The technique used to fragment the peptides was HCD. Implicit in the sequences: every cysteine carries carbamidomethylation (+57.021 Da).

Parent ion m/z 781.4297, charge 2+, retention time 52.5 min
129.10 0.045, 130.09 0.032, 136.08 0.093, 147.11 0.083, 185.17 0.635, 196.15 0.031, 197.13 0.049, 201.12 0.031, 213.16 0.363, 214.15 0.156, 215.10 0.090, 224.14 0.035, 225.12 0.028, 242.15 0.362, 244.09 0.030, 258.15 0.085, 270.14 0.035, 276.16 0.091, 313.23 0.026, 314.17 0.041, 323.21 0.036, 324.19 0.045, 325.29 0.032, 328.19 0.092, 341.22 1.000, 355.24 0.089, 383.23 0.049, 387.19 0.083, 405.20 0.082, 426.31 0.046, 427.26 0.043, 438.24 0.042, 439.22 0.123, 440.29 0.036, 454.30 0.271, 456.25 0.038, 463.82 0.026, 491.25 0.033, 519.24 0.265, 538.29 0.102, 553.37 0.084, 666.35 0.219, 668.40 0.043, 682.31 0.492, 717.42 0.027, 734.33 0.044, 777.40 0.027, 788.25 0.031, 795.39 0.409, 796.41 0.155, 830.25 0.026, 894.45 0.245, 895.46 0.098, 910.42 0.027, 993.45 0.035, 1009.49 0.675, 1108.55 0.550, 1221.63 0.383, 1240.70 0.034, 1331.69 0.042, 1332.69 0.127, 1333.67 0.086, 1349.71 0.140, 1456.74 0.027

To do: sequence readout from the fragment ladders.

The precursor appears at m/z 781.4297 with charge 2+; its neutral mass is 1560.845 Da.

Start at 19.018 (water plus a proton) and follow the y series from the C-terminus:
y1 147.11: +128.09 = K
y2 276.16: +129.05 = E
y3 405.20: +129.04 = E
y4 519.24: +114.04 = N
y5 682.31: +163.07 = Y
y6 795.39: +113.08 = L/I
y8 1009.49: +214.10 = a gap, perhaps D + V
y9 1108.55: +99.06 = V
y10 1221.63: +113.08 = L/I
y11 1349.71: +128.08 = Q
From the final y ion to the whole peptide (MH+): 212.14 = a gap, perhaps L/I + V

b series, N-terminal end first, starting from the mass of a proton (1.007):
b2 213.16: +212.15 = a gap, perhaps L/I + V
b3 341.22: +128.06 = Q
b4 454.30: +113.08 = L/I
b5 553.37: +99.07 = V
b6 668.40: +115.03 = D

b 668.40 plus y 795.39 differs from the neutral mass plus two protons by 99.07 = V

The steps fix (212.15 Da)QLVDVLYNEEK, where a mass stands for residues that they leave open. L = Leu or Ile.

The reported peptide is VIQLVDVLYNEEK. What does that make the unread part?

212.15: VI, 212.152 by calculation
Calculated mass 1560.840 Da; observed 1560.845 Da.

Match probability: 0.99
Ions assigned: 147.11: y1 +K, 276.16: y2 +E, 405.20: y3 +E, 519.24: y4 +N, 682.31: y5 +Y, 795.39: y6 +L, 1009.49: y8 +DV, 1108.55: y9 +V, 1221.63: y10 +L, 1349.71: y11 +Q, 213.16: b2 +VI, 341.22: b3 +Q, 454.30: b4 +L, 553.37: b5 +V, 668.40: b6 +D, 129.10: y1-18, 130.09: y1-17, 258.15: y2-18, 387.19: y3-18, 439.22: y7-17^2+, 1331.69: y11-18, 1332.69: y11-17, 666.35: y11-18^2+, 323.21: b3-18, 324.19: b3-17, 185.17: a2, 313.23: a3, 426.31: a4, 214.15: internal-IQ-28, 215.10: internal-VD, 242.15: internal-IQ, 244.09: internal-NE, 314.17: internal-VDV, 328.19: internal-LVD, 355.24: internal-IQL, 427.26: internal-LVDV, 456.25: internal-QLVD, 491.25: internal-DVLY, 136.08: Y immonium